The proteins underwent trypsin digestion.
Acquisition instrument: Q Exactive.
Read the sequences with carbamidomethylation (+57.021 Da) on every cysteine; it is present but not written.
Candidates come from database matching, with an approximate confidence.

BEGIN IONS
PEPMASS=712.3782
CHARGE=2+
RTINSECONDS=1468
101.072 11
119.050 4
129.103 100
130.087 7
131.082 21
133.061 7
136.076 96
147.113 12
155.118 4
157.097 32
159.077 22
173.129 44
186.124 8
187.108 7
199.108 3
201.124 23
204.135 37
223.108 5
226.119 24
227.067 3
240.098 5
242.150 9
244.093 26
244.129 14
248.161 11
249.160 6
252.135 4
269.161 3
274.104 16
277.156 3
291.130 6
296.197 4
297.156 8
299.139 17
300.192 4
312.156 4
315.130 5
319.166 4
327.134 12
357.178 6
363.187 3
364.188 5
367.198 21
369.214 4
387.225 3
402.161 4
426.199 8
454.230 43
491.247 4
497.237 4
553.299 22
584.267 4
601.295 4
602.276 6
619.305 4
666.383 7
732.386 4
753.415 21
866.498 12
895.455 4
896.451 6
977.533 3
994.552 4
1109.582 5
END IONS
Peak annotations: 147.113 is y1+ +K, 204.135 is y2+ +G, 367.198 is y3+ +Y, 454.230 is y4+ +S, 553.299 is y5+ +V, 666.383 is y6+ +I, 753.415 is y7+ +S, 866.498 is y8+ +L, 994.552 is y9+ +Q, 1109.582 is y10+ +D, 157.097 is b2+ +GV, 244.129 is b3+ +S, 130.087 is y1-NH3+, 186.124 is y2-H2O+, 187.108 is y2-NH3+, 977.533 is y9-NH3+, 226.119 is b3-H2O+, 297.156 is b4-H2O+, 129.103 is a2+, 131.082 is int(SA-CO), 159.077 is int(SA), 173.129 is int(LS-CO), 201.124 is int(LS), 242.150 is int(QL), 244.093 is int(DQ), 274.104 is int(SAD), 300.192 is int(SIV), 315.130 is int(ADQ), 357.178 is int(DQL), 387.225 is int(SIVS), 402.161 is int(SADQ), 101.072 is imm. Q, 136.076 is imm. Y
First choice: GVSADQLSIVSYGK
Match probability: 99%
Modified residues: none
Molecular formula: C62H102N16O22
Theoretical neutral mass: 1422.7355 Da
Error: +4.5 ppm
Matched intensity: 81%
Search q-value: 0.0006
Measured neutral mass: 1422.742 Da